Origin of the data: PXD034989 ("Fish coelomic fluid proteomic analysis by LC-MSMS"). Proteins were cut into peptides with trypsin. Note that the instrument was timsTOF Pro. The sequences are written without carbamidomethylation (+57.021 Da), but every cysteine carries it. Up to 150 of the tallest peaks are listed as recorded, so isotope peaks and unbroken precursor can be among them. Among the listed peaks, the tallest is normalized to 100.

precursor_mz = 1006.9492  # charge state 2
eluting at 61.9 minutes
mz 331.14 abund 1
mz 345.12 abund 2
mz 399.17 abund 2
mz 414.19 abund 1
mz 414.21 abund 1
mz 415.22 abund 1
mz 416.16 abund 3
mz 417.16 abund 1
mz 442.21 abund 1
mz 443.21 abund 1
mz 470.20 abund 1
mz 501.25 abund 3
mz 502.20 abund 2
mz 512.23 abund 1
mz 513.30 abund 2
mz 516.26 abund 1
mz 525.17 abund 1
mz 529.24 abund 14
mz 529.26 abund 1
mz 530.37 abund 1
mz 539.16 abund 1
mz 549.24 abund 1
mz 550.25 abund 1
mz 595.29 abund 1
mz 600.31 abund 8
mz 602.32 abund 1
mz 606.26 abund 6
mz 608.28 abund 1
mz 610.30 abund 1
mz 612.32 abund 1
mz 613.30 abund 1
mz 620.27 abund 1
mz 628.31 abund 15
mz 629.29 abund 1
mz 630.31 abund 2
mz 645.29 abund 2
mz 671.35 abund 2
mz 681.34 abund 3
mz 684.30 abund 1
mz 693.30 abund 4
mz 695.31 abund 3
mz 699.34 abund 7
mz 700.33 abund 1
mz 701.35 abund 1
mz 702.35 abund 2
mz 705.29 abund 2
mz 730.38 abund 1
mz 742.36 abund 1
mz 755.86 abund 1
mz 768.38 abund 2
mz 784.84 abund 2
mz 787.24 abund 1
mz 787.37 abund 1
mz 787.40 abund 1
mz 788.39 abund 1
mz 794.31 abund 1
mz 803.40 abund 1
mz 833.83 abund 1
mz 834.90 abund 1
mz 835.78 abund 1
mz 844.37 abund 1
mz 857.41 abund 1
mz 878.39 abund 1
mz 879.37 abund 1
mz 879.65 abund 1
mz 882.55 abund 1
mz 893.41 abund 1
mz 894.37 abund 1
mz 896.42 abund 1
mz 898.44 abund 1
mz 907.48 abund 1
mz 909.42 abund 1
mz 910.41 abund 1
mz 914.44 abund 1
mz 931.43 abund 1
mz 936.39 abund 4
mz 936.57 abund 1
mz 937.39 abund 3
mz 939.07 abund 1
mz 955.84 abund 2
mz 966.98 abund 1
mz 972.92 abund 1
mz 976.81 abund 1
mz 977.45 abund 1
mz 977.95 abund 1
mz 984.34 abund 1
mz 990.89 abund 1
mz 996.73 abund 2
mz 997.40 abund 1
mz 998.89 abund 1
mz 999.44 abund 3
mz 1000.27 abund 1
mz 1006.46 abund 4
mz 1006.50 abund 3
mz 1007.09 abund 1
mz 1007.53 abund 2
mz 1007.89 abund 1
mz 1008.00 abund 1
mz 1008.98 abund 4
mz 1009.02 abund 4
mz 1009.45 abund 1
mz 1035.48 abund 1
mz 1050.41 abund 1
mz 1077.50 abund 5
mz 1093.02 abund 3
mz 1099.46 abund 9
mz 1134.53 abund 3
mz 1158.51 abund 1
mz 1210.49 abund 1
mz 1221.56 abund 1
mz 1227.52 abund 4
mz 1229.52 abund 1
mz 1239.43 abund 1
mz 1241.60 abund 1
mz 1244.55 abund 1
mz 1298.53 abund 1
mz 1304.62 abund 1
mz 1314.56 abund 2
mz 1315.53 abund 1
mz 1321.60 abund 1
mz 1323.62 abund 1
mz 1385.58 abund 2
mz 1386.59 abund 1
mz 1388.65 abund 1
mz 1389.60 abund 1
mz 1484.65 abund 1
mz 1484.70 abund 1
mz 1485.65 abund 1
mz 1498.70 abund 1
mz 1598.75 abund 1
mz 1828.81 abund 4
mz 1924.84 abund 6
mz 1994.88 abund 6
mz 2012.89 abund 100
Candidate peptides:
1. SPCALVASQYGWSGNMER - near certain
Mods: only the fixed ones; Molecular formula: C85H129N25O28S2; Monoisotopic mass: 2011.8880 Da; Error: -2.1 ppm; Bonds covered: 13 of 17
Peaks accounted for: 345.12 (b3), 416.16 (b4), 417.16 (b4 isotope), 442.21 (internal-PCAL), 501.25 (a5), 529.24 (b5), 549.24 (y4), 606.26 (y5), 610.30 (b6-H2O), 612.32 (internal-PCALVA), 628.31 (b6), 671.35 (a7), 681.34 (b7-H2O), 684.30 (y12-H2O^2), 693.30 (y6), 699.34 (b7), 768.38 (b8-H2O), 834.90 (y15^2), 879.37 (y7), 896.42 (b9-H2O), 914.44 (b9), 936.39 (y8), 937.39 (y8 isotope), 1077.50 (b10), 1099.46 (y9), 1134.53 (b11), 1210.49 (y10-NH3), 1227.52 (y10), 1314.56 (y11), 1385.58 (y12), 1389.60 (b13-H2O), 1484.65 (y13), 1485.65 (y13 isotope), 1828.81 (y16), 2012.89 (p)